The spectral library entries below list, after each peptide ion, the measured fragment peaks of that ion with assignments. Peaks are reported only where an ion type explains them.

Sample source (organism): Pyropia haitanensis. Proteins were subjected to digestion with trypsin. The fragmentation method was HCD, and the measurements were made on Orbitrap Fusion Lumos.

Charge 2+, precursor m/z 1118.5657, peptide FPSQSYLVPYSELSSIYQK
217.134 : 9 [a2]
245.130 : 8 [b2]
258.146 : 8 [y2-NH3]
295.141 : 17 [internal-PSQ-H2O]
313.149 : 16 [internal-PSQ]
332.163 : 7 [b3]
364.188 : 8 [internal-SYL]
400.184 : 10 [internal-PSQS]
438.235 : 14 [y3]
460.220 : 6 [b4]
529.233 : 5 [b5-H2O]
547.247 : 6 [b5]
590.282 : 10 [internal-PYSEL]
638.342 : 8 [y5]
676.331 : 15 [internal-PSQSYL]
682.324 : 8 [a6]
710.321 : 11 [b6]
725.388 : 17 [y6]
795.403 : 15 [a7]
805.396 : 7 [b7-H2O]
823.409 : 12 [b7]
838.470 : 12 [y7]
922.475 : 21 [b8]
1054.536 : 7 [y9]
1296.643 : 6 [y11-H2O]
1314.659 : 100 [y11]
1413.731 : 15 [y12]
1414.745 : 15 [y12 13C]
1526.804 : 6 [y13]
Chance of being right: 0.99